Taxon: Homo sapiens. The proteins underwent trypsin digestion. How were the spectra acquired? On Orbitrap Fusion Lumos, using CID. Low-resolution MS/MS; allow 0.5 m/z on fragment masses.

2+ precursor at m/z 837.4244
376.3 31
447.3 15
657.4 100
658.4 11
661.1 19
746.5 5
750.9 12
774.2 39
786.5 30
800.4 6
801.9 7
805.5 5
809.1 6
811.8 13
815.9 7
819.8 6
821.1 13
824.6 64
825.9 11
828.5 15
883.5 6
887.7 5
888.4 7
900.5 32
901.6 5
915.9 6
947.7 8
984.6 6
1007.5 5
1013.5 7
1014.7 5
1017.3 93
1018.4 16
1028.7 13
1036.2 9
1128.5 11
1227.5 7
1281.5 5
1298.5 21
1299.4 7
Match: [Acetyl]-MDEQDLNEPLAK[TMT6plex] - 99%
Modifications: acetylation on the N-terminus and a TMT 6/10/11-plex tag on K12
Chemical formula: C68[13C]4H117N16[15N]O26S
Backbone bonds with an ion: 8 of 11
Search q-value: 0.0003
Source protein: Sarcolemmal membrane-associated protein (SLMAP, Q14BN4)
Residues: 467-478
Neutral mass: 1672.834 Da
Order not shown by the fragments: D2-Q4, P9-L10
Interpreted peaks:
657.4 y(4)+
1017.3 b(8)+
774.2 b(6)+
900.5 y(6)+
376.3 y(1)+
786.5 y(5)+
1298.5 b(11)+
661.1 b(5)+
1018.4 b(8)+ isotope
828.5 prec-H2O++
447.3 y(2)+
750.9 y(11)++
658.4 y(4)+ isotope
1128.5 y(8)+
1013.5 y(7)+
888.4 b(7)+
1299.4 b(11)+ isotope
1227.5 b(10)+
883.5 y(6)-NH3+
1281.5 b(11)-NH3+
1014.7 y(7)+ isotope
901.6 y(6)+ isotope